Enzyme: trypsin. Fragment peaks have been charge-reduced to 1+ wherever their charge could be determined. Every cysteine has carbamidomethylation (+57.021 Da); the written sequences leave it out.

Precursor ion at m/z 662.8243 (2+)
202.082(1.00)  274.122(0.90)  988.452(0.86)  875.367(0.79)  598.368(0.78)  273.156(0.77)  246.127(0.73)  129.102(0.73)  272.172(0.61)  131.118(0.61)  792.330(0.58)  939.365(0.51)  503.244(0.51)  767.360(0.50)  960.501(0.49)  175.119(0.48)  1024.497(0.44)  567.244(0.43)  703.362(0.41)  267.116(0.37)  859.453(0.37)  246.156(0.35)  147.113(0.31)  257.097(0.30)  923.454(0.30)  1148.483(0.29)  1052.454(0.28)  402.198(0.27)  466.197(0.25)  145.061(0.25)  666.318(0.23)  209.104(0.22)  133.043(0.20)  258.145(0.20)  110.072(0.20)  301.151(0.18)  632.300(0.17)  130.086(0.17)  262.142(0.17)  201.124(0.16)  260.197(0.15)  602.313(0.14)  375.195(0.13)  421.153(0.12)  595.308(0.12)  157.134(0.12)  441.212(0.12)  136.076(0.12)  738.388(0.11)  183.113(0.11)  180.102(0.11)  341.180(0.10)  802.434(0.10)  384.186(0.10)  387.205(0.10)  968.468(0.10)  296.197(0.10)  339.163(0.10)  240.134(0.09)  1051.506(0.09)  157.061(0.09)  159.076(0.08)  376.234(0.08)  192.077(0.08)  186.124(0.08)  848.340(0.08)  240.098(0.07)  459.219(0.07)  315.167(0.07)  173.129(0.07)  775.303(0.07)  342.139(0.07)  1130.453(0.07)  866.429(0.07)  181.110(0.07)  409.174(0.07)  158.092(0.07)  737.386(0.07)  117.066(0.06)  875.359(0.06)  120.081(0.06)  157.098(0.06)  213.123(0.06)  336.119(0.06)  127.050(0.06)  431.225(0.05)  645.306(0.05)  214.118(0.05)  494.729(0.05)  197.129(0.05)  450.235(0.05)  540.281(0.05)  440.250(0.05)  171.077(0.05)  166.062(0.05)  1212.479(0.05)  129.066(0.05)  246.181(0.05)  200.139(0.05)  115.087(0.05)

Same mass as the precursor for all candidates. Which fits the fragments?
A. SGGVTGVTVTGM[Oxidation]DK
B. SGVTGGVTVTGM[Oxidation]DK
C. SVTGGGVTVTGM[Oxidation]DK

The answer is SGGVTGVTVTGM[Oxidation]DK, option A. b and y ions matched: 17 for A, 14 for B and 13 for C.

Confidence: 0.99
Fragment assignments:
| m/z | ion |
|---|---|
| 202.082 | b(3) |
| 273.156 | a(4) |
| 129.102 | y(1)-H2O |
| 503.244 | y(5)-CH4SO |
| 767.360 | y(7) |
| 960.501 | y(10)-CH4SO |
| 1024.497 | y(10) |
| 567.244 | y(5) |
| 703.362 | y(7)-CH4SO |
| 859.453 | b(10) |
| 147.113 | y(1) |
| 923.454 | y(9) |
| 402.198 | b(5) |
| 466.197 | y(4) |
| 145.061 | b(2) |
| 666.318 | y(6) |
| 258.145 | int GVT |
| 301.151 | b(4) |
| 130.086 | y(1)-NH3 |
| 262.142 | y(2) |
| 602.313 | y(6)-CH4SO |
| 441.212 | b(6)-H2O |
| 802.434 | y(8)-CH4SO |
| 384.186 | y(7)²⁺ |
| 240.134 | int GVT-H2O |
| 459.219 | b(6) |
| 315.167 | int GGVT |
| 866.429 | y(8) |
| 409.174 | y(3) |
| 117.066 | a(2) |
| 127.050 | b(2)-H2O |
| 431.225 | a(6) |
| 214.118 | int GGV |
| 540.281 | b(7)-H2O |